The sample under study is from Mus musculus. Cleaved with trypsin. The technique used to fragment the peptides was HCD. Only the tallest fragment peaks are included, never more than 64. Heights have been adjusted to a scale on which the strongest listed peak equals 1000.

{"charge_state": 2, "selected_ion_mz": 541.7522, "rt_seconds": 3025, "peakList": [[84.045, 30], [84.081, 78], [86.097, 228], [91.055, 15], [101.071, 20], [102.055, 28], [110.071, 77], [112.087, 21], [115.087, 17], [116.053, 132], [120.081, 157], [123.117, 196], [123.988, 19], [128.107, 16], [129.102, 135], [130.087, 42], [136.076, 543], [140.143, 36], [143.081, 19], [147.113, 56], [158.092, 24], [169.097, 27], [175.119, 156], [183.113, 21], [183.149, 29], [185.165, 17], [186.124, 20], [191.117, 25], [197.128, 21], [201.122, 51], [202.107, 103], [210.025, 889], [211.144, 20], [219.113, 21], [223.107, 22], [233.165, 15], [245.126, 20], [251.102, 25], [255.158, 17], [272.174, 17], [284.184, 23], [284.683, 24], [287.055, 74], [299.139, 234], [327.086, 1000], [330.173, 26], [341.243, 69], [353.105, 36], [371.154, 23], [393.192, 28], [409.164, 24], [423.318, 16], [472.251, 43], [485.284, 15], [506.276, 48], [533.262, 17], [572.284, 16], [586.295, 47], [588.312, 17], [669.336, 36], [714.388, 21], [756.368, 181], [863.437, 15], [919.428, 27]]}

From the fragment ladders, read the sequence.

Charge 2+ and m/z 541.7522 put the neutral mass of the precursor at 1081.490 Da.

y ions read from the C-terminal end; the starting point is water plus a proton (19.018):
y1 175.119: +156.101 = R
y3 393.192: +218.073 = a mass that would fit A + M(+15.99), or M + S
y4 506.276: +113.084 = L/I
y5 669.336: +163.060 = Y
y6 756.368: +87.032 = S
y7 919.428: +163.060 = Y
Going from the last y ion to the whole peptide (MH+): 163.07 = Y

Result: YYSYL{218.073}R, incomplete where a mass is shown. Each L may be isoleucine.

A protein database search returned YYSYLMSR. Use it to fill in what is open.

218.073 = MS (calculated 218.073)
The peptide's calculated mass is 1081.490 Da.

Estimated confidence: very high
Fragment annotation: 175.119 = y1 | 393.192 = y3 | 506.276 = y4 | 669.336 = y5 | 756.368 = y6 | 919.428 = y7 | 158.092 = y1-NH3 | 245.126 = y2-NH3 | 299.139 = a2 | 86.097 = imm. L/I | 112.087 = imm. R-NH3 | 136.076 = imm. Y